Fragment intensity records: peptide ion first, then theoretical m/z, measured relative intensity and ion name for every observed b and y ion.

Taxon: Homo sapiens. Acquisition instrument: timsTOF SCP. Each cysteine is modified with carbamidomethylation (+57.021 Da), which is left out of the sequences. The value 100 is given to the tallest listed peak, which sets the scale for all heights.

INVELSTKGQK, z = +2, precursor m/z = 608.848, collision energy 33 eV
228.134 84 b2
275.171 42 y2
327.203 89 b3
456.245 16 b4
460.288 100 y4
561.336 73 y5
569.329 84 b5
648.367 59 y6
656.361 81 b6
761.452 33 y7
890.494 73 y8
989.563 42 y9
1103.605 84 y10

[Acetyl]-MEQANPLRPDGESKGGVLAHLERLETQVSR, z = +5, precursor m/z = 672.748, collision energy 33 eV
303.101 79 b2
431.159 70 b3
489.278 63 y4
502.197 32 b4
559.302 68 y9++
590.326 69 y5
615.844 64 y10++
616.240 55 b5
684.373 53 y11++
719.368 36 y6
719.892 60 y12++
776.434 34 y13++
825.968 30 y14++
826.888 49 b15++
832.452 40 y7
854.479 100 y15++
882.989 97 y16++
1079.530 51 b9
1267.675 88 y23++

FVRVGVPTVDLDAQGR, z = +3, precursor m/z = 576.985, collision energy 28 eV
247.144 59 b2
280.171 56 b5++
360.199 100 y3
378.232 54 b7++
403.245 67 b3
431.236 83 y4
437.225 69 y8++
478.290 51 b9++
502.314 58 b4
536.275 87 y10++
546.263 59 y5
559.335 53 b5
614.320 11 y12++
658.404 69 b6
659.347 46 y6
741.905 51 y14++
774.374 47 y7
856.504 77 b8
873.442 39 y8
955.572 32 b9
1070.599 26 b10

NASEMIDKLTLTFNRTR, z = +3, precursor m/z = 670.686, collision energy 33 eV
273.119 32 b3
276.167 68 y2
402.162 47 b4
445.208 32 b8++
454.259 31 y7++
504.783 37 y8++
533.202 30 b5
546.311 24 y4
561.325 26 y9++
625.372 41 y10++
646.286 21 b6
659.340 100 b12++
682.886 87 y11++
693.379 9 y5
732.874 27 b13++
739.428 89 y12++
761.313 18 b7
794.427 12 y6
804.948 36 y13++
869.469 22 y14++
907.511 4 y7
912.985 26 y15++
918.470 19 b16++

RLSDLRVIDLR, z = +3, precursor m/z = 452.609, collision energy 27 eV
270.192 37 b2
288.203 100 y2
357.224 62 b3
371.222 31 b6++
403.230 30 y3
420.756 29 b7++
442.787 75 y7++
472.251 65 b4
477.298 56 b8++
516.314 21 y4
534.812 69 b9++
543.817 39 y9++
585.336 11 b5
600.359 32 y10++
615.382 9 y5

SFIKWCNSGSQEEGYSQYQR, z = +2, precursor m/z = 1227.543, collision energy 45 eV
235.108 75 b2
303.178 75 y2
348.192 67 b3
466.241 80 y3
476.287 51 b4
594.299 81 y4
662.366 57 b5
681.331 100 y5
822.397 53 b6
844.395 59 y6
901.416 44 y7
1030.459 45 y8
1159.501 15 y9
1287.560 29 y10

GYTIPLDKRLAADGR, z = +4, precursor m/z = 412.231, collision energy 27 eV
232.140 79 y2
347.167 45 y3
443.764 100 y8++
489.242 22 y5
501.278 63 y9++
557.820 80 y10++
602.326 86 y6
606.346 89 y11++

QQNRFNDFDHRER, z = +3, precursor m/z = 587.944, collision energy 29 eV
299.164 100 y4++
304.162 36 y2
356.678 46 y5++
430.212 51 y6++
460.263 30 y3
487.726 35 y7++
544.747 44 y8++
696.332 53 y10++
753.353 32 y11++
794.356 50 b12++
903.407 39 b7
1165.502 14 b9